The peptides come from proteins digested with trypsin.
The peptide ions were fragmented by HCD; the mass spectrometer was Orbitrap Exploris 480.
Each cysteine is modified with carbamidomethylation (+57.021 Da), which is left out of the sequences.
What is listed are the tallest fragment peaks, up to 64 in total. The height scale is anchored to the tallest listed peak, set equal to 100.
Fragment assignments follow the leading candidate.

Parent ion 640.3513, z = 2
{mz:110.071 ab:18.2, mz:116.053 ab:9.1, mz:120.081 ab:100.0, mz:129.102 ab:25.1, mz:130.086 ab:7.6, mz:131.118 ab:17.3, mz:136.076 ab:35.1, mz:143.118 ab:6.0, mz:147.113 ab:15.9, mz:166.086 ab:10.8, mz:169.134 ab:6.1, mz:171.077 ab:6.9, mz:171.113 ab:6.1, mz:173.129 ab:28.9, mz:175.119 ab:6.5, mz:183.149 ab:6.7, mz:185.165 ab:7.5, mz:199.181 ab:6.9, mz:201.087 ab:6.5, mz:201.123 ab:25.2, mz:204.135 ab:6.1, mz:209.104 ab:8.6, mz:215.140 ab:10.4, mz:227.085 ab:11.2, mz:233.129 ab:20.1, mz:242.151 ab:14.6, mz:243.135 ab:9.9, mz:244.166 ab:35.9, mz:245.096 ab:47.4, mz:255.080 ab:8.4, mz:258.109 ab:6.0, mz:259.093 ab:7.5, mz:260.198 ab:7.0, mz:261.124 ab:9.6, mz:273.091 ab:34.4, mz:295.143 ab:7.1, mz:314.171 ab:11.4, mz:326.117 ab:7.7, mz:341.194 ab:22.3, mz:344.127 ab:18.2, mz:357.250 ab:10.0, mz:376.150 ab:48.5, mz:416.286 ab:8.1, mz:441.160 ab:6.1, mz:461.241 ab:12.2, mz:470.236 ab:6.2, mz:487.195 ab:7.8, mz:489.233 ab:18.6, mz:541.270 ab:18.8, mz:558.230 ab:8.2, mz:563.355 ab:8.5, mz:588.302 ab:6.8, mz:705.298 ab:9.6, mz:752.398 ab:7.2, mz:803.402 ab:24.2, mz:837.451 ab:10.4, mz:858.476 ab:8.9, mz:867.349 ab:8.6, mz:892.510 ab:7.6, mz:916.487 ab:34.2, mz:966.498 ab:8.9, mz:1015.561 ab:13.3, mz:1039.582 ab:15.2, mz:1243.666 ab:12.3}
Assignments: 147.113 y(1) +K | 244.166 y(2) +P | 837.451 y(7) | 966.498 y(8) +E | 201.123 b(2) +SL | 129.102 y(1)-H2O | 130.086 y(1)-NH3 | 489.233 y(4)-NH3 | 173.129 a(2) | 314.171 LEA internal | 461.241 EALF internal | 120.081 imm F
Best match: SLLEALFFDPK (0.99)
PTMs: none
Precursor neutral mass: 1278.688 Da
Order taken from the database: S1-L2, A5-D9
Another precursor seems to contribute: LQFTDIFGVLK/2 at m/z 640.87, with 242.151 b(2) | 260.198 y(2) | 416.286 y(4) | 563.355 y(5) | 892.510 y(8) | 1039.582 y(9)